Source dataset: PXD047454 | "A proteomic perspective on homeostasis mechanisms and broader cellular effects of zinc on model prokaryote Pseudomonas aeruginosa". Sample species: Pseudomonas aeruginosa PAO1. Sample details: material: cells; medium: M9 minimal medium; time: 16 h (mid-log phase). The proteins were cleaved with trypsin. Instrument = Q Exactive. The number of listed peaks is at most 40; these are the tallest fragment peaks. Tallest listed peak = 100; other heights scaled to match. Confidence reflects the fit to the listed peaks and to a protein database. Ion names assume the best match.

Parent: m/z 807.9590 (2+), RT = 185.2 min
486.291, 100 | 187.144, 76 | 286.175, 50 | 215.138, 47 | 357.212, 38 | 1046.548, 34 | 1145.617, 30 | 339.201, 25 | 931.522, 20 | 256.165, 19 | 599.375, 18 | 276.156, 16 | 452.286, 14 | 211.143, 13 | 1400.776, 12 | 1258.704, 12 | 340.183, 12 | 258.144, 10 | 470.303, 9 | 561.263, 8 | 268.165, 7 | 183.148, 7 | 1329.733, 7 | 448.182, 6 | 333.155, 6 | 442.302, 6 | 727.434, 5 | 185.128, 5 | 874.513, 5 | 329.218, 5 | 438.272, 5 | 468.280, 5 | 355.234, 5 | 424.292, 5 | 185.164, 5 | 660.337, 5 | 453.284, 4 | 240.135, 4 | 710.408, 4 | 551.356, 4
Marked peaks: 183.148 = internal-LP-CO, 185.128 = internal-IA, 187.144 = a2, 211.143 = internal-LP, 215.138 = b2, 256.165 = internal-IAA, 258.144 = y2-H2O, 268.165 = b3-H2O, 276.156 = y2, 286.175 = b3, 329.218 = a4, 333.155 = internal-GFQ, 339.201 = b4-H2O, 355.234 = internal-AALV, 357.212 = b4, 448.182 = internal-DGFQ, 452.286 = b5-H2O, 468.280 = y4-H2O, 486.291 = y4, 551.356 = b6-H2O, 599.375 = y5, 710.408 = y6-NH3, 727.434 = y6, 931.522 = y8, 1046.548 = y9, 1145.617 = y10, 1258.704 = y11, 1329.733 = y12, 1400.776 = y13
ID: TIAALVDGFQLPIEK [confident, 99%]
Modified residues: none; Elemental formula: C75H123N17O22; Error: +0.4 ppm; Intensity explained: 90%; Bond coverage: 10 of 14; Protein match: Proline--tRNA ligase (proS, Q9I502); Location: 262-276; Protein's organism: Pseudomonas aeruginosa; Order not shown by the fragments: T1-I2, G8-F9, P12-I13, E14-K15